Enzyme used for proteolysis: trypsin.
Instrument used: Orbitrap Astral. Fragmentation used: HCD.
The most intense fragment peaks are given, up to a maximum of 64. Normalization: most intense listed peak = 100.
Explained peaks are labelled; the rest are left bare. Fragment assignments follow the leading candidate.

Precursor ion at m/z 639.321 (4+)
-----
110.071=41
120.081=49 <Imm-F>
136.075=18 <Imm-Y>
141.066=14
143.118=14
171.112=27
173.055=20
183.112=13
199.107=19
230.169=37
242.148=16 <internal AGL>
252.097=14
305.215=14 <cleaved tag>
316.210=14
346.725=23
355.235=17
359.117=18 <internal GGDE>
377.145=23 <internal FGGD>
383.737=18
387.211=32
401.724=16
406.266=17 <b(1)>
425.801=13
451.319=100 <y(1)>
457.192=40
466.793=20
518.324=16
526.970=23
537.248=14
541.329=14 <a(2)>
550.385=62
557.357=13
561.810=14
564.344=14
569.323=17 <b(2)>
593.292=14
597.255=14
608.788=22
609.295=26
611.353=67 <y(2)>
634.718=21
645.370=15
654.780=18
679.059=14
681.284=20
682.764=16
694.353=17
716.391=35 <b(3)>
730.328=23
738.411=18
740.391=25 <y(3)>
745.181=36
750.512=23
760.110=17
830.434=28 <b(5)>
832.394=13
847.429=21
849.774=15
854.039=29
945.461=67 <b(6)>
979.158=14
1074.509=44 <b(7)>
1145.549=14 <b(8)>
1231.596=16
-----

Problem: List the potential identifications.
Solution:
  [TMTpro]-TYFGGDEAAGLEADLEC[Carbamidomethyl]K[TMTpro] - almost certain, 99%

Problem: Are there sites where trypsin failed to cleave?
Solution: There are none.

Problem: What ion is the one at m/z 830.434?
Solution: The identity of the m/z 830.434 peak is b(5): the first 5 residues (TYFGG), charge 1+.